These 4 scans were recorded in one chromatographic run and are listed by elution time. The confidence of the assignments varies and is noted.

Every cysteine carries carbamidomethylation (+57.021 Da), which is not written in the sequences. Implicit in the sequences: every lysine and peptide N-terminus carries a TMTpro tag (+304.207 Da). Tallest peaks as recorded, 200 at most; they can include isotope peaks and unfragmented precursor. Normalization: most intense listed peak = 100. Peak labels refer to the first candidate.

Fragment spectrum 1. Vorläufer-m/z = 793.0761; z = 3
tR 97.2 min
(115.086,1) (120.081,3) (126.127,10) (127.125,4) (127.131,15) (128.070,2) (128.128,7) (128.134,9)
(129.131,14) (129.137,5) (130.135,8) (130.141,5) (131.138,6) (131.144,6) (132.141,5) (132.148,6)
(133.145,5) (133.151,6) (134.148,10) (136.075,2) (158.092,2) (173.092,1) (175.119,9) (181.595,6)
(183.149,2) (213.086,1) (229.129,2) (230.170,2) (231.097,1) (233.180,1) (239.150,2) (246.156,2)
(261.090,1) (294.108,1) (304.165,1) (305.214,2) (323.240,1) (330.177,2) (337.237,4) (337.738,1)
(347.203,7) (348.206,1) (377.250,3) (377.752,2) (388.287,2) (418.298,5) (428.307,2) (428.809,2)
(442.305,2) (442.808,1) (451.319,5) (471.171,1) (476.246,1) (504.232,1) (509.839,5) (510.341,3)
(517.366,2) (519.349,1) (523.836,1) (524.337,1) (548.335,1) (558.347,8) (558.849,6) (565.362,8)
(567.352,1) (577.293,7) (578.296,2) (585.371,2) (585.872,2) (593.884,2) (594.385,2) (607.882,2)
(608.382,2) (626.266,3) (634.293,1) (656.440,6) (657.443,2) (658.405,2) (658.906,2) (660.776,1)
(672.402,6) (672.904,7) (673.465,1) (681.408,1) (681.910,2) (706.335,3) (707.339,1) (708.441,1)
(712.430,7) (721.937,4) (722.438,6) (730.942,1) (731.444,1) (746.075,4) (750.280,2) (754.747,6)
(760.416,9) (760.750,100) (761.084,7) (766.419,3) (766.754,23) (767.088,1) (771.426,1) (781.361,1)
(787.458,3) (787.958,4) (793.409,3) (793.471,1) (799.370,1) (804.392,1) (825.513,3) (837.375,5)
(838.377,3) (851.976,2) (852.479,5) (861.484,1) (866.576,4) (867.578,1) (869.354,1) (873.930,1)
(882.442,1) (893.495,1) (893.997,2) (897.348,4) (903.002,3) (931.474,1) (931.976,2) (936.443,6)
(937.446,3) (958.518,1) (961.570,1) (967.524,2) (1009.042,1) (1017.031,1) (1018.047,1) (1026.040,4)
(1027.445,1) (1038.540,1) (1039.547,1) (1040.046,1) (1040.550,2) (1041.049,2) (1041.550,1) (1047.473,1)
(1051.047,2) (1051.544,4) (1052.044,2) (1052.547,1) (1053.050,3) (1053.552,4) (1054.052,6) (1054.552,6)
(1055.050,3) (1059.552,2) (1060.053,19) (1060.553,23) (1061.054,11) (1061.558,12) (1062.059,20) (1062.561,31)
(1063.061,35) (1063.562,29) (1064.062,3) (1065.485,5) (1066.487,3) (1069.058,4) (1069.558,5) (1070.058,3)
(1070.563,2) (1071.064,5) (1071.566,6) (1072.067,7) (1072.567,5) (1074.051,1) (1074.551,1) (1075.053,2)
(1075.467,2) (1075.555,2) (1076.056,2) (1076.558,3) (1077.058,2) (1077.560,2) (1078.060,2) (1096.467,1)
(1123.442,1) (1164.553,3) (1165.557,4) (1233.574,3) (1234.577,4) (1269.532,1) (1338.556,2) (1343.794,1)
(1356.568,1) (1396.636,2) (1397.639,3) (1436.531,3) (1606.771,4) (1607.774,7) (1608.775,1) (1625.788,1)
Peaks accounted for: 175.12 [y1]; 246.16 [y2]; 347.20 [y3]; 476.25 [y4]; 577.29 [y5]; 706.34 [y6]; 837.38 [y7]; 936.44 [y8]; 1065.49 [y9]; 1164.55 [y10]; 418.30 [b1]; 517.37 [b2]; 673.47 [b3]; 337.24 [b3(2+)]; 442.31 [b5(2+)]; 523.84 [b6(2+)]; 158.09 [y1-17]; 229.13 [y2-17]; 330.18 [y3-17]; 1047.47 [y9-18]; 1233.57 [y11-98]; 1396.64 [y12-98]; 1606.77 [y14-98]; 931.47 [y16-98(2+)]; 656.44 [b3-17]; 377.25 [b4-17(2+)]; 866.58 [b5-17]; 558.35 [b7-98(2+)]; 607.88 [b8-98(2+)]; 1343.79 [b9-98]; 672.40 [b9-98(2+)]; 721.94 [b10-98(2+)]; 787.46 [b11-98(2+)]; 851.98 [b12-98(2+)]; 760.42 [prec-98(3+)]; 136.08 [imm Y]; 305.21 [cleaved tag]; 126.13 [reporter]; 127.13 [reporter]; 127.13 [reporter]; 128.13 [reporter]; 128.13 [reporter]; 129.13 [reporter]; 129.14 [reporter]; 130.14 [reporter]; 130.14 [reporter]; 131.14 [reporter]; 131.14 [reporter]; 132.14 [reporter]; 132.15 [reporter]; 133.15 [reporter]; 133.15 [reporter]; 134.15 [reporter]; 337.74 [b3(2+) isotope]; 348.21 [y3 isotope]; 377.75 [b4-17(2+) isotope]; 442.81 [b5(2+) isotope]; 524.34 [b6(2+) isotope]; 558.85 [b7-98(2+) isotope]; 578.30 [y5 isotope]; 608.38 [b8-98(2+) isotope]; 657.44 [b3-17 isotope]; 672.90 [b9-98(2+) isotope]; 707.34 [y6 isotope]; 722.44 [b10-98(2+) isotope]; 787.96 [b11-98(2+) isotope]; 838.38 [y7 isotope]; 852.48 [b12-98(2+) isotope]; 867.58 [b5-17 isotope]; 931.98 [y16-98(2+) isotope]; 937.45 [y8 isotope]; 1066.49 [y9 isotope]; 1165.56 [y10 isotope]; 1234.58 [y11-98 isotope]; 1397.64 [y12-98 isotope]; 1607.77 [y14-98 isotope]; 1608.78 [y14-98 2nd isotope]
Likeliest peptide: LVRPLYS[Phospho]VEVMETETAR
Reliability: firm, 99%
Modifications: phosphorylation on S7

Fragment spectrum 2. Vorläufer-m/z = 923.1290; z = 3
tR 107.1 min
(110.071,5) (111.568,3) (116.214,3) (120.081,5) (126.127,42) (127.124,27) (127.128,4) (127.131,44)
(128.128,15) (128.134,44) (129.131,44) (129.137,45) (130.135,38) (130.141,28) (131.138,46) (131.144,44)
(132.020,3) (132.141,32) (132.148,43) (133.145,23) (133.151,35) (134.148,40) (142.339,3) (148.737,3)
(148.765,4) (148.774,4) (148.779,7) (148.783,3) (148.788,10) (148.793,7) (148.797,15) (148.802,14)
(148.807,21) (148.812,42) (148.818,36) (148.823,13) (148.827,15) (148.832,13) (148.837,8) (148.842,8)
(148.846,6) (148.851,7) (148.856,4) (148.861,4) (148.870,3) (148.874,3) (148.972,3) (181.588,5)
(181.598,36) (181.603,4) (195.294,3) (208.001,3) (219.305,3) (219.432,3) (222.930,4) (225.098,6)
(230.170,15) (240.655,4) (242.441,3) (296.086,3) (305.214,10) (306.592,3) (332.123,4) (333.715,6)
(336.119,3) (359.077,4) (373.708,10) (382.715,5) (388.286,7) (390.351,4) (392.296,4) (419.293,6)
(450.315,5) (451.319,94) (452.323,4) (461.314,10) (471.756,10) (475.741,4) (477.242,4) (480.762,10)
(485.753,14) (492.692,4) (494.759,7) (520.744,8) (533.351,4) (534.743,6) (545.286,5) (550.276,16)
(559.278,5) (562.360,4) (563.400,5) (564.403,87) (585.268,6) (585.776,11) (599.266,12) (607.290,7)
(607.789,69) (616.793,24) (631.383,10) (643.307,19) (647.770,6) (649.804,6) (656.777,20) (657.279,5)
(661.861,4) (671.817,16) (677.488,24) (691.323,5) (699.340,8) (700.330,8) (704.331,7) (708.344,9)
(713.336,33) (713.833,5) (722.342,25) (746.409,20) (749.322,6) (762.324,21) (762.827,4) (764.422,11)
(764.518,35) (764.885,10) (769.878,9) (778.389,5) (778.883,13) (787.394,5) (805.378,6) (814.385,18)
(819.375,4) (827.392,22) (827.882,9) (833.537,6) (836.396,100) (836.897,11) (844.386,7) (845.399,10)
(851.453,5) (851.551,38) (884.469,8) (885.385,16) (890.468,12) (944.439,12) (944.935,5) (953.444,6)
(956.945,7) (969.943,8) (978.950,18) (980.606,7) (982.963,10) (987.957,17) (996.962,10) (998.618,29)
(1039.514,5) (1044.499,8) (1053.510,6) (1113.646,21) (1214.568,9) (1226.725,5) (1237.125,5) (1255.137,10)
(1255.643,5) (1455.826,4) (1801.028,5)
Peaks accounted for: 451.32 [y1]; 564.40 [y2]; 677.49 [y3]; 764.52 [y4]; 851.55 [y5]; 998.62 [y6]; 1113.65 [y7]; 1226.73 [y8]; 1455.83 [y11]; 461.31 [b1]; 562.36 [b2]; 764.42 [b4]; 382.72 [b4(2+)]; 534.74 [b6(2+)]; 599.27 [b7(2+)]; 656.78 [b8(2+)]; 885.39 [b13(2+)]; 833.54 [y5-18]; 980.61 [y6-18]; 631.38 [b3-18]; 746.41 [b4-18]; 373.71 [b4-18(2+)]; 485.75 [b6-98(2+)]; 550.28 [b7-98(2+)]; 1214.57 [b8-98]; 607.79 [b8-98(2+)]; 647.77 [b8-18(2+)]; 643.31 [b9-98(2+)]; 671.82 [b10-98(2+)]; 722.34 [b11-98(2+)]; 762.32 [b11-18(2+)]; 778.88 [b12-98(2+)]; 836.40 [b13-98(2+)]; 953.44 [b15-98(2+)]; 996.96 [b16-98(2+)]; 1053.51 [b17-98(2+)]; 890.47 [prec-98(3+)]; 110.07 [imm H]; 120.08 [imm F]; 305.21 [cleaved tag]; 126.13 [reporter]; 127.12 [reporter]; 127.13 [reporter]; 127.13 [reporter]; 128.13 [reporter]; 128.13 [reporter]; 129.13 [reporter]; 129.14 [reporter]; 130.14 [reporter]; 130.14 [reporter]; 131.14 [reporter]; 131.14 [reporter]; 132.14 [reporter]; 132.15 [reporter]; 133.15 [reporter]; 133.15 [reporter]; 134.15 [reporter]; 452.32 [y1 isotope]; 657.28 [b8(2+) isotope]; 762.83 [b11-18(2+) isotope]; 836.90 [b13-98(2+) isotope]
Likeliest peptide: RTSDS[Phospho]HEDAGTLDFSSLLK
Reliability: tentative, 40%
Not ruled out: RTS[Phospho]DSHEDAGTLDFSSLLK (speculative, 30%); RT[Phospho]SDSHEDAGTLDFSSLLK (speculative, 25%)
Localization is not certain.

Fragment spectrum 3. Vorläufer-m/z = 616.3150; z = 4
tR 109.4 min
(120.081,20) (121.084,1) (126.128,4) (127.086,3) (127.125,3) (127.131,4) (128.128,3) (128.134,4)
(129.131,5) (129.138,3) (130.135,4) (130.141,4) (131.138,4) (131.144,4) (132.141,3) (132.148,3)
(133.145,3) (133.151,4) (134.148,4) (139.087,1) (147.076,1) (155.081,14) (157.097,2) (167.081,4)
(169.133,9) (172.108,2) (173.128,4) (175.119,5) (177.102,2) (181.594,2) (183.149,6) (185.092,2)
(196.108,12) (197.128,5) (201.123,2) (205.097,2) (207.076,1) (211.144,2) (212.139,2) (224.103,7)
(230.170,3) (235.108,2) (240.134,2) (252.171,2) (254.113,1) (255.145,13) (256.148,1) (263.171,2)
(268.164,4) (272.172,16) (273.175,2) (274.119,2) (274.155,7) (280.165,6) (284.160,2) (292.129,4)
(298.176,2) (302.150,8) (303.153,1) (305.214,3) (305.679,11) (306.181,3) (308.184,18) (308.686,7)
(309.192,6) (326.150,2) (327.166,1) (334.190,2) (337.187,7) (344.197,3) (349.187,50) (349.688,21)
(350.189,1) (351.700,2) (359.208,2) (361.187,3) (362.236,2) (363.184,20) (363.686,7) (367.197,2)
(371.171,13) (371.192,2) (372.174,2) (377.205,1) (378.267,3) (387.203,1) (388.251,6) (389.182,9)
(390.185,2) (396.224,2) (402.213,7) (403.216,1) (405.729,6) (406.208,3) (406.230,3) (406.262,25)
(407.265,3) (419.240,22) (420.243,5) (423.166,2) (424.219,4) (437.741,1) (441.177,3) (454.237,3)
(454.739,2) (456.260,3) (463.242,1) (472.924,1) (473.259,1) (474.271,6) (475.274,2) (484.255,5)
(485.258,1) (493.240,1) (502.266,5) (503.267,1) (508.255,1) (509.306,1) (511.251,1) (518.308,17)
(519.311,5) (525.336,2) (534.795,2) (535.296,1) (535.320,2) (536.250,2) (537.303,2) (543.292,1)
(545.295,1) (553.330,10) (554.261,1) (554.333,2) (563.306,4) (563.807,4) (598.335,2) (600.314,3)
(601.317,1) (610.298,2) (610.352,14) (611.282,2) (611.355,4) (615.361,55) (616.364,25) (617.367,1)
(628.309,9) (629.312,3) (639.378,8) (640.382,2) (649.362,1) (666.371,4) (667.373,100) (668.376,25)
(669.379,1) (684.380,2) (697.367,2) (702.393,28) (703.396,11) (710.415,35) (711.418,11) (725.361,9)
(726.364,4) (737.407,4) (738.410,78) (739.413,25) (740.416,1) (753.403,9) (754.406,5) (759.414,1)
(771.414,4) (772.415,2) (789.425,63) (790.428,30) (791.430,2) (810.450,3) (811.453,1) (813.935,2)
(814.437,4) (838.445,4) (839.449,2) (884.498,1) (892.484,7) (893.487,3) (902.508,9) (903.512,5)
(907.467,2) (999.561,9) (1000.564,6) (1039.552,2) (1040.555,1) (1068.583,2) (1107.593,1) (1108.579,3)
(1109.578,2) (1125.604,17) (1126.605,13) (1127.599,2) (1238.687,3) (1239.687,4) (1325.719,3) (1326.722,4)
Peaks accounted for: 175.12 [y1]; 272.17 [y2]; 419.24 [y3]; 518.31 [y4]; 308.18 [y5(2+)]; 702.39 [y6]; 351.70 [y6(2+)]; 789.43 [y7]; 902.51 [y8]; 999.56 [y9]; 406.26 [b1]; 553.33 [b2]; 610.35 [b3]; 667.37 [b4]; 738.41 [b5]; 892.48 [b7]; 1039.55 [b8]; 255.15 [y2-17]; 402.21 [y3-17]; 598.34 [y5-17]; 684.38 [y6-18]; 771.41 [y7-18]; 884.50 [y8-18]; 1068.58 [y10-98]; 534.80 [y10-98(2+)]; 1125.60 [y11-98]; 563.31 [y11-98(2+)]; 1238.69 [y12-98]; 1325.72 [y13-98]; 813.94 [y16-98(2+)]; 535.32 [b2-18]; 649.36 [b4-18]; 1108.58 [b9-18]; 378.27 [a1]; 525.34 [a2]; 639.38 [a4]; 710.42 [a5]; 127.09 [int PG-28]; 155.08 [int PG]; 157.10 [int SP-28]; 167.08 [int SP-18]; 169.13 [int PV-28]; 173.13 [int SL-28]; 177.10 [int FG-28]; 183.15 [int PL-28]; 185.09 [int SP]; 197.13 [int PV]; 201.12 [int SL]; 205.10 [int FG]; 211.14 [int PL]; 235.11 [int FS]; 274.12 [int GFS-18]; 280.17 [int PLS-18]; 284.16 [int SPV]; 292.13 [int GFS]; 298.18 [int PLS]; 302.15 [int PGF]; 344.20 [int PVF]; 371.19 [int SSPV]; 389.18 [int PGFS]; 502.27 [int PGFSL]; 120.08 [imm F]; 305.21 [cleaved tag]; 126.13 [reporter]; 127.13 [reporter]; 127.13 [reporter]; 128.13 [reporter]; 128.13 [reporter]; 129.13 [reporter]; 129.14 [reporter]; 130.14 [reporter]; 130.14 [reporter]; 131.14 [reporter]; 131.14 [reporter]; 132.14 [reporter]; 132.15 [reporter]; 133.15 [reporter]; 133.15 [reporter]; 134.15 [reporter]; 121.08 [imm F isotope]; 256.15 [y2-17 isotope]; 273.18 [y2 isotope]; 303.15 [int PGF isotope]; 308.69 [y5(2+) isotope]; 390.19 [int PGFS isotope]; 403.22 [y3-17 isotope]; 407.27 [b1 isotope]; 420.24 [y3 isotope]; 503.27 [int PGFSL isotope]; 519.31 [y4 isotope]; 535.30 [y10-98(2+) isotope]; 554.33 [b2 isotope]; 563.81 [y11-98(2+) isotope]; 611.36 [b3 isotope]; 640.38 [a4 isotope]; 668.38 [b4 isotope]; 669.38 [b4 2nd isotope]; 703.40 [y6 isotope]; 711.42 [a5 isotope]; 739.41 [b5 isotope]; 740.42 [b5 2nd isotope]; 772.42 [y7-18 isotope]; 790.43 [y7 isotope]; 791.43 [y7 2nd isotope]; 893.49 [b7 isotope]; 903.51 [y8 isotope]; 1000.56 [y9 isotope]; 1040.56 [b8 isotope]; 1109.58 [b9-18 isotope]; 1126.61 [y11-98 isotope]; 1127.60 [y11-98 2nd isotope]; 1239.69 [y12-98 isotope]; 1326.72 [y13-98 isotope]
Likeliest peptide: TFGGAPGFSLGS[Phospho]PLSSPVFPR
Reliability: firm, 99%
Modifications: phosphorylation on S12

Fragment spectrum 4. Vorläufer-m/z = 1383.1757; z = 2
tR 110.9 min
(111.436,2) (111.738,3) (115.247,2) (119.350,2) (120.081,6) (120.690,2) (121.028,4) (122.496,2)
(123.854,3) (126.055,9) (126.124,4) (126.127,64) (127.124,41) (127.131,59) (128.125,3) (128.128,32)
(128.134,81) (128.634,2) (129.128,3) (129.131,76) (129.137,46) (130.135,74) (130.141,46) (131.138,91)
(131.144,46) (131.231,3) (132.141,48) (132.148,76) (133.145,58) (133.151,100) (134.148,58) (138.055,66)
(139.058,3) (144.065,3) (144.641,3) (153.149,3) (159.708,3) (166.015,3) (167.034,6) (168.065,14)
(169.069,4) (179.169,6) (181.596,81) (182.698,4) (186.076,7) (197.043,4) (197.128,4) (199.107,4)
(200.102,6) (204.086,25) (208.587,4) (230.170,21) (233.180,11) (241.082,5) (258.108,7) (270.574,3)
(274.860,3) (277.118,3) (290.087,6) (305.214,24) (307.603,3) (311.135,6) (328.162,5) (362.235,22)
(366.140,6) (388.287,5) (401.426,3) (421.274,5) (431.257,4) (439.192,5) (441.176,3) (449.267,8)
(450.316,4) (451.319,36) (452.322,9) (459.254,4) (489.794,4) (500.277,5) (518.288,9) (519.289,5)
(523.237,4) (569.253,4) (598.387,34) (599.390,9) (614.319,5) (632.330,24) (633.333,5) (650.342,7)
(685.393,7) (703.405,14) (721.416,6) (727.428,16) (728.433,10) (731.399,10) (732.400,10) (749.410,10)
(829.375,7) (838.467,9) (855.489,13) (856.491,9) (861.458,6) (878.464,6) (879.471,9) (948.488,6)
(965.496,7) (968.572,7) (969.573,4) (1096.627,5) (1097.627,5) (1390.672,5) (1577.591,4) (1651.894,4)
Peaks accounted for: 451.32 [y1]; 598.39 [y2]; 727.43 [y3]; 855.49 [y4]; 968.57 [y5]; 1096.63 [y6]; 362.24 [b1]; 449.27 [b2]; 829.38 [b5]; 838.47 [y4-17]; 431.26 [b2-18]; 518.29 [b3-98]; 632.33 [b4-98]; 731.40 [b5-98]; 878.46 [b6-98]; 965.50 [b7-98]; 421.27 [a2]; 328.16 [int QAQ]; 120.08 [imm F]; 305.21 [cleaved tag]; 126.12 [reporter]; 126.13 [reporter]; 127.12 [reporter]; 127.13 [reporter]; 128.13 [reporter]; 128.13 [reporter]; 128.13 [reporter]; 129.13 [reporter]; 129.13 [reporter]; 129.14 [reporter]; 130.14 [reporter]; 130.14 [reporter]; 131.14 [reporter]; 131.14 [reporter]; 132.14 [reporter]; 132.15 [reporter]; 133.15 [reporter]; 133.15 [reporter]; 134.15 [reporter]; 452.32 [y1 isotope]; 519.29 [b3-98 isotope]; 599.39 [y2 isotope]; 633.33 [b4-98 isotope]; 728.43 [y3 isotope]; 856.49 [y4 isotope]; 969.57 [y5 isotope]; 1097.63 [y6 isotope]
Likeliest peptide: GSS[Phospho]NVFSMFEQAQIQEFK
Reliability: fair, 70%
Not ruled out: GSSNVFS[Phospho]MFEQAQIQEFK (speculative, 20%); GS[Phospho]SNVFSMFEQAQIQEFK (speculative, 5%)
Localization is not certain.

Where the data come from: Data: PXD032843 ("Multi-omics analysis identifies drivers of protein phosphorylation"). Derived from Mus musculus. Sample conditions: strain: Collaborative Cross strains (mixed in multiplex); material: heart; treatment: fasted 6 hours; extract: Fe-NTA phosphopeptide enrichment; multiplexed samples: male and female mice of 58 Collaborative Cross strains plus pooled reference. Protease for the digest: trypsin. Fragmentation used: HCD.